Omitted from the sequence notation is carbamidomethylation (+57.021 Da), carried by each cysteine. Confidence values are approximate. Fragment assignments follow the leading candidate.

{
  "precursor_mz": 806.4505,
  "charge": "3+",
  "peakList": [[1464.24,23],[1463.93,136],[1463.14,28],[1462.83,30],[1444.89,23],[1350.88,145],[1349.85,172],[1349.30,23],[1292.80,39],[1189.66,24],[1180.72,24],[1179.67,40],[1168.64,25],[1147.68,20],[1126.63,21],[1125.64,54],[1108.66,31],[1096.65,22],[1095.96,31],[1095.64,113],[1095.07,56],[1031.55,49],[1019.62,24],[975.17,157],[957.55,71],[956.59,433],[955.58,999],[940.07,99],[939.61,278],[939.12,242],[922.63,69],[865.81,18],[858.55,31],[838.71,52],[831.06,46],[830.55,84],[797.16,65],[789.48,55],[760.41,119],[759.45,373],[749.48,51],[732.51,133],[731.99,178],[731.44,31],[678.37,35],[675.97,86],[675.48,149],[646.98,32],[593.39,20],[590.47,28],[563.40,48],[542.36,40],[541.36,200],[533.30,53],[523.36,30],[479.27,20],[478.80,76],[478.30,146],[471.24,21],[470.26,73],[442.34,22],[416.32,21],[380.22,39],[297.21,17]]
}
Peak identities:
ion	m/z
y(5)	533.30
y(7)	759.45
y(7)^2+	380.22
y(8)	858.55
y(9)	955.58
y(9)^2+	478.30
y(11)	1125.64
y(11)^2+	563.40
y(18)^2+	939.12
b(5)	470.26
b(6)	541.36
b(12)	1179.67
b(12)^2+	590.47
b(13)	1292.80
b(13)^2+	646.98
b(14)	1349.85
b(14)^2+	675.48
b(15)	1462.83
b(15)^2+	731.99
y(11)-NH3	1108.66
y(16)-H2O^2+	831.06
b(6)-H2O	523.36
b(15)-H2O	1444.89
a(5)	442.34
b(5) isotope	471.24
b(6) isotope	542.36
y(7) isotope	760.41
y(9) isotope	956.59
y(11) isotope	1126.63
b(14) isotope	1350.88
Plausible peptides:
1) GLADLAPTVLDLLGLPVPEPMTGK (99%)
Modifications: none
Molecular formula: C110H185N25O33S
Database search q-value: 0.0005
Order not fixed by the main ion series: G1-L5, P7-L12, P18-E19, P20-K24

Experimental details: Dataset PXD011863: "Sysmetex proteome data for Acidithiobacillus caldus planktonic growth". Species sampled: Acidithiobacillus caldus. Sample conditions: material: planktonic cells. The proteins had been digested by trypsin. Recorded on LTQ Orbitrap Elite. Expect fragment mass errors of up to 0.5 m/z.